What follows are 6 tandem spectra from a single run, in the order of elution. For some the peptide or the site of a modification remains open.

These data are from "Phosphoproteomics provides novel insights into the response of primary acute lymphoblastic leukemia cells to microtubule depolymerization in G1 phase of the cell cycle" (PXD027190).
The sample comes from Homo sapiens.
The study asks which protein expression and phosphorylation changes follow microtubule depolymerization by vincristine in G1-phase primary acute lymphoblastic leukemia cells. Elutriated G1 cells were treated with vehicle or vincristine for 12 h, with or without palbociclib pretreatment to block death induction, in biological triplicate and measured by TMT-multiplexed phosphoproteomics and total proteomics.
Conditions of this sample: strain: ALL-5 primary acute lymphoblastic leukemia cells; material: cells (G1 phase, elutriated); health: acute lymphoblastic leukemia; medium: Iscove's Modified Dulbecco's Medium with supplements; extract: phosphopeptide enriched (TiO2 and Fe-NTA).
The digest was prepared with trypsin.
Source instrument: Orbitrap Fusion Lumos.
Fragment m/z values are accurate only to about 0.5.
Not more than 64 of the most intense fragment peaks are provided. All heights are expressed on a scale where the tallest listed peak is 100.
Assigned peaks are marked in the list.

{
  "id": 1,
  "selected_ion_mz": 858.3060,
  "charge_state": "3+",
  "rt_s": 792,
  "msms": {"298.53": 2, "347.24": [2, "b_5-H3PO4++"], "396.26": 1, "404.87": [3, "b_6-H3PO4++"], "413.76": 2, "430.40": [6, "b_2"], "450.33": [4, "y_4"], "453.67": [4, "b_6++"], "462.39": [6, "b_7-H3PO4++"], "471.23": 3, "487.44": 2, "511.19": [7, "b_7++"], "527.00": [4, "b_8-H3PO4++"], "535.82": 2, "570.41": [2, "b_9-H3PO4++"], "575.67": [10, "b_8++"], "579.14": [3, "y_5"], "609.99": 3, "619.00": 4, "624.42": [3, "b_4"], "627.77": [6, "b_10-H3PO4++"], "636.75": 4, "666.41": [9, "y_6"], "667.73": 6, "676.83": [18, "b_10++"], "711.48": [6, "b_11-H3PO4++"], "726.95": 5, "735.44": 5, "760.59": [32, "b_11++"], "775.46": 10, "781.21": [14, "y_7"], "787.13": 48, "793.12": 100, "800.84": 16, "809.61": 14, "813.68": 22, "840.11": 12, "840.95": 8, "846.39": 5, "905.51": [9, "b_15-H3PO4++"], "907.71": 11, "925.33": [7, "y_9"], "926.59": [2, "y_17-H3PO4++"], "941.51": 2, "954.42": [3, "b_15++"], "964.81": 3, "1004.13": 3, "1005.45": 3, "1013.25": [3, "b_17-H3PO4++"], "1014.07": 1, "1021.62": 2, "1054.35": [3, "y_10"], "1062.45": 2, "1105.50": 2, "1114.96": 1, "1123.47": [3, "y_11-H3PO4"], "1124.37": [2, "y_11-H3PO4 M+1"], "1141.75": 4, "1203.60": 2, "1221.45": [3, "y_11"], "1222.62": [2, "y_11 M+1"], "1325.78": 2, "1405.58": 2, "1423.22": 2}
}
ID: [TMT6plex]-AEGHS[Phospho]DDESDS[Phospho]EGSDSESTSR
Estimated confidence: 75%
Alternative assignments: [TMT6plex]-AEGHS[Phospho]DDES[Phospho]DSEGSDSESTSR 10%; [TMT6plex]-AEGHS[Phospho]DDESDSEGS[Phospho]DSESTSR 10%

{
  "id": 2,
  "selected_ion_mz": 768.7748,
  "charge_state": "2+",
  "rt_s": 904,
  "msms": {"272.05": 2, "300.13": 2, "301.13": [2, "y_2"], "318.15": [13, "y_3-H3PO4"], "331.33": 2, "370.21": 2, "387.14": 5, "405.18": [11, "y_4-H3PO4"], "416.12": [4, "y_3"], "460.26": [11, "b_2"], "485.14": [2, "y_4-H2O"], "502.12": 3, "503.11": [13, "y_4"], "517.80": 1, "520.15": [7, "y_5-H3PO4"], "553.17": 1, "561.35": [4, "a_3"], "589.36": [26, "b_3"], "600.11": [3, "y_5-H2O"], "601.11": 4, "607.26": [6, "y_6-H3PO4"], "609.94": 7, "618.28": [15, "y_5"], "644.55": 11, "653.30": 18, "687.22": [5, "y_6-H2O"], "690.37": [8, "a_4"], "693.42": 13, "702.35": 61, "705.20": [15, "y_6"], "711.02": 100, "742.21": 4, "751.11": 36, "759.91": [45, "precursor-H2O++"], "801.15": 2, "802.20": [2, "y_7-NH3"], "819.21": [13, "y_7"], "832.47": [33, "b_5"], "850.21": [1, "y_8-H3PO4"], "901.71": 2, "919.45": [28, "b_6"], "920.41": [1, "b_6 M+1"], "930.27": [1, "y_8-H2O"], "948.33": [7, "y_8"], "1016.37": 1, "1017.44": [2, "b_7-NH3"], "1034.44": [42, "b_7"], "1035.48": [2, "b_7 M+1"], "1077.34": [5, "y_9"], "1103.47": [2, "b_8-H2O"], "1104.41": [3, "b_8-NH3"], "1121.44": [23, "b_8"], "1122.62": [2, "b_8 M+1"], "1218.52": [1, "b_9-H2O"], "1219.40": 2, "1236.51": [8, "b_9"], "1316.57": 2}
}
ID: [TMT6plex]-TEEENSDSDS[Phospho]D
Estimated confidence: 99%
Alternative assignments: nothing close

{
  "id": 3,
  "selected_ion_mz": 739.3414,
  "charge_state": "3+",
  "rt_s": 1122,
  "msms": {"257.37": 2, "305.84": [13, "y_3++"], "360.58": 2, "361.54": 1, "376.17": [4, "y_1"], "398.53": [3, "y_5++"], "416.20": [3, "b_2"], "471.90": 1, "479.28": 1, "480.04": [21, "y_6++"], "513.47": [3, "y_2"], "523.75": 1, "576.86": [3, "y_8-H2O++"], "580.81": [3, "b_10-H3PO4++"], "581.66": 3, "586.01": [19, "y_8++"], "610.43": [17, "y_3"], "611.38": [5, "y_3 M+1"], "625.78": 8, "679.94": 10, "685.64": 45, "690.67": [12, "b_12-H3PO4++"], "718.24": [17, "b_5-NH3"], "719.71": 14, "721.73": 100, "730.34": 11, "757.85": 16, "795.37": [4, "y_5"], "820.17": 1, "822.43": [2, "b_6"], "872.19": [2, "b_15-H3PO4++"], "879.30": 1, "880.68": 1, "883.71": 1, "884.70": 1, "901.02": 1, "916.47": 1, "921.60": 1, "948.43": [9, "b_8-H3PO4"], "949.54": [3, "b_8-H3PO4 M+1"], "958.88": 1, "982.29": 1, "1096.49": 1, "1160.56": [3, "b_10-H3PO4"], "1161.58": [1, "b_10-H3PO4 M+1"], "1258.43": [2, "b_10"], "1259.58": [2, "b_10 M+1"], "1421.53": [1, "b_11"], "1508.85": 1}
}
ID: [TMT6plex]-ADM[Oxidation]TASGS[Phospho]PDYGQPHK[TMT6plex]
Estimated confidence: 98%
Alternative assignments: nothing close

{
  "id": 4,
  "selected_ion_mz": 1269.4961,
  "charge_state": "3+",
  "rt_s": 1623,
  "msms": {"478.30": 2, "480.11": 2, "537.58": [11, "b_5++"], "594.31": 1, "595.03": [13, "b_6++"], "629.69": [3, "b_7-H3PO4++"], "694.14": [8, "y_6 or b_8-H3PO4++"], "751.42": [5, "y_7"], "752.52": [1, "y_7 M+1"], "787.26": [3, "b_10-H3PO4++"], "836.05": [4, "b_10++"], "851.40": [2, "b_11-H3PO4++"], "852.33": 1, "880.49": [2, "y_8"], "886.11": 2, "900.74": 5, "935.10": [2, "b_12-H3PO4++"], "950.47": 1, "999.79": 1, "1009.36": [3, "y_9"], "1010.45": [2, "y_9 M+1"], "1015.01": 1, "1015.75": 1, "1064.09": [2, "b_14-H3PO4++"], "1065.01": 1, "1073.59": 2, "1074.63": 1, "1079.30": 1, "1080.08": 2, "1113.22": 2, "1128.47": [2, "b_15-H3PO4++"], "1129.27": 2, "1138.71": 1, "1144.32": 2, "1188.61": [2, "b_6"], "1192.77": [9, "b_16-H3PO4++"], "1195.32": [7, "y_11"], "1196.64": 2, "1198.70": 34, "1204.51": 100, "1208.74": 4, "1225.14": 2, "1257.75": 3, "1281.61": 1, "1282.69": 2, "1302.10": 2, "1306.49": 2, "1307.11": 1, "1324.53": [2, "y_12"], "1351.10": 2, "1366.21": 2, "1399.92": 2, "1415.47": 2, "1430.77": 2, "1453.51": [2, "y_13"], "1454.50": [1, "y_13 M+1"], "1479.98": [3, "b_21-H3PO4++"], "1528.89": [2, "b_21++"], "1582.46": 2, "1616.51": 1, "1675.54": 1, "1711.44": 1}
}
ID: [TMT6plex]-IEK[TMT6plex]EDDS[Phospho]EGEES[Phospho]EEEEEGEEEGSESESR
Estimated confidence: 99%
Alternative assignments: nothing close

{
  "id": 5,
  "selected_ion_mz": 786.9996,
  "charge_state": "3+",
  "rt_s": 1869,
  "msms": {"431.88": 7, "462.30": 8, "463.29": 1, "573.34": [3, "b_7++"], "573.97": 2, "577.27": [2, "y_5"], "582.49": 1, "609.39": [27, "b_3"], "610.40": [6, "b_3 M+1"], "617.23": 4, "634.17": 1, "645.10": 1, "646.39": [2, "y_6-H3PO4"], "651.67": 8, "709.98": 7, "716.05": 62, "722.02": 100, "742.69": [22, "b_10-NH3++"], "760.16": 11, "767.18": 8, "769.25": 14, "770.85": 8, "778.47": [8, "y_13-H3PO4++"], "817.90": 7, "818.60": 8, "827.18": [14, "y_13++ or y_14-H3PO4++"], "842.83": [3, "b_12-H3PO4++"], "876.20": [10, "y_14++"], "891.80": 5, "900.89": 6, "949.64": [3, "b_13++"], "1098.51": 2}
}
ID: [TMT6plex]-YSEPRPWSS[Phospho]TDS[Phospho]DSSLR
Estimated confidence: 40%
Alternative assignments: [TMT6plex]-YSEPRPWS[Phospho]STDS[Phospho]DSSLR 25%; [TMT6plex]-YSEPRPWSST[Phospho]DS[Phospho]DSSLR 10%; [TMT6plex]-YSEPRPWS[Phospho]S[Phospho]TDSDSSLR 10%

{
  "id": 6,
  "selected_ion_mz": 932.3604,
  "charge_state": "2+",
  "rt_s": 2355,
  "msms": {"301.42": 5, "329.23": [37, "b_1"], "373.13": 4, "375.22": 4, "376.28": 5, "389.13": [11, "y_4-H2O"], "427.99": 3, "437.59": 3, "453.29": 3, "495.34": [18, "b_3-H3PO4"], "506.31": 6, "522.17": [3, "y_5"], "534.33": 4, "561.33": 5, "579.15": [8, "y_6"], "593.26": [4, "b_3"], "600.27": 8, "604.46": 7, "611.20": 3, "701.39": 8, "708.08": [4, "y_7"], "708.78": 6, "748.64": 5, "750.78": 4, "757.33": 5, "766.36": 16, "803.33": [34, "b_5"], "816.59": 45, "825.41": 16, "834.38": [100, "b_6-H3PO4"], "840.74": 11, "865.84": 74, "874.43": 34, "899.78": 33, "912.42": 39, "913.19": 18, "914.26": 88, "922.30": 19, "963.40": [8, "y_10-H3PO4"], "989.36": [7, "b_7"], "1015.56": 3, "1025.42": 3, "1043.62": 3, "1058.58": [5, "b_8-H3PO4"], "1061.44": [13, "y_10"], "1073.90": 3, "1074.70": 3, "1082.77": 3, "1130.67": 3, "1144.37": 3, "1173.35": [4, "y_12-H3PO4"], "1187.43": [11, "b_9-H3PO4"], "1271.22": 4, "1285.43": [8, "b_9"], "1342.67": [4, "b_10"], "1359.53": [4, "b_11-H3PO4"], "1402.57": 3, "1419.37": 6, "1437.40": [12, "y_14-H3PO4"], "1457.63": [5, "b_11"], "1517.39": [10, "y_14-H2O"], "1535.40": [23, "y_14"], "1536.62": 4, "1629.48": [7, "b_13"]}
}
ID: [TMT6plex]-VPS[Phospho]PLEGS[Phospho]EGDGDTD
Estimated confidence: 99%
Alternative assignments: nothing close